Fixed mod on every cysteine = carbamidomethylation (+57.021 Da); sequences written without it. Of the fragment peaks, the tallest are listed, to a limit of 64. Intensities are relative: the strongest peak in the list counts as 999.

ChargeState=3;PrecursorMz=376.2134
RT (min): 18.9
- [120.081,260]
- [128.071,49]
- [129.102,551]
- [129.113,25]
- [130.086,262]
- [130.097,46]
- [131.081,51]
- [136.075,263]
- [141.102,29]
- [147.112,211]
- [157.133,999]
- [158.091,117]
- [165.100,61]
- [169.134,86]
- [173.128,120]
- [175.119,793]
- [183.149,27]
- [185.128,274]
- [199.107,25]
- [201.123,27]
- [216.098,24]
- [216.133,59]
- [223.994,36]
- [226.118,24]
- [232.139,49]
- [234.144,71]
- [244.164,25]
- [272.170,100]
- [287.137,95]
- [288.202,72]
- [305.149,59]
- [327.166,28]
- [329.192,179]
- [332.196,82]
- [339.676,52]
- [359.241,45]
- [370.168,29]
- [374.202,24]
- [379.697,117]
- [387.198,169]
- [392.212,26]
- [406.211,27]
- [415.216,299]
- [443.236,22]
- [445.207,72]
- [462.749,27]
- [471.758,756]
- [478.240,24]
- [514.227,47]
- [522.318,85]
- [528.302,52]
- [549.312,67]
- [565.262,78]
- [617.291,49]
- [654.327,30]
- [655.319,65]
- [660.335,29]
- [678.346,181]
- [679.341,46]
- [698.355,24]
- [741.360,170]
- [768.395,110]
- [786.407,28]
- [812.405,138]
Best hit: AILASQRPDR [99%]
Mods: none
Elemental formula: C47H83N17O15
Theoretical neutral mass: 1125.6255 Da
Share of listed intensity explained: 50%
Backbone bonds with an ion: 6 of 9
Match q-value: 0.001
Neutral mass: 1125.618 Da
Order not shown by the fragments: S5-R7, P8-D9
Peak assignments:
- [120.081,260] n/a
- [128.071,49] n/a
- [129.102,551] n/a
- [129.113,25] R immonium
- [130.086,262] n/a
- [130.097,46] n/a
- [131.081,51] n/a
- [136.075,263] n/a
- [141.102,29] n/a
- [147.112,211] n/a
- [157.133,999] a2
- [158.091,117] y1-17
- [165.100,61] n/a
- [169.134,86] n/a
- [173.128,120] n/a
- [175.119,793] y1
- [183.149,27] n/a
- [185.128,274] b2
- [199.107,25] n/a
- [201.123,27] n/a
- [216.098,24] internal SQ
- [216.133,59] n/a
- [223.994,36] n/a
- [226.118,24] n/a
- [232.139,49] n/a
- [234.144,71] n/a
- [244.164,25] n/a
- [272.170,100] n/a
- [287.137,95] n/a
- [288.202,72] n/a
- [305.149,59] n/a
- [327.166,28] n/a
- [329.192,179] n/a
- [332.196,82] n/a
- [339.676,52] n/a
- [359.241,45] n/a
- [370.168,29] y3-17
- [374.202,24] n/a
- [379.697,117] y6(2+)
- [387.198,169] y3
- [392.212,26] n/a
- [406.211,27] y7-18(2+)
- [415.216,299] y7(2+)
- [443.236,22] internal ASQR
- [445.207,72] n/a
- [462.749,27] y8-18(2+)
- [471.758,756] y8(2+)
- [478.240,24] n/a
- [514.227,47] n/a
- [522.318,85] n/a
- [528.302,52] y9(2+)
- [549.312,67] n/a
- [565.262,78] n/a
- [617.291,49] n/a
- [654.327,30] y5-17
- [655.319,65] n/a
- [660.335,29] n/a
- [678.346,181] n/a
- [679.341,46] n/a
- [698.355,24] n/a
- [741.360,170] y6-17
- [768.395,110] n/a
- [786.407,28] n/a
- [812.405,138] y7-17

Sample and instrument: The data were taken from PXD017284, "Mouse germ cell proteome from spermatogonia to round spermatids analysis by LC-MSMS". Biological source: Mus musculus. Sample conditions: material: male germ cells; fraction: fraction 4. The proteins had been digested by trypsin. The peptide ions were fragmented by HCD; the mass spectrometer was Q Exactive HF.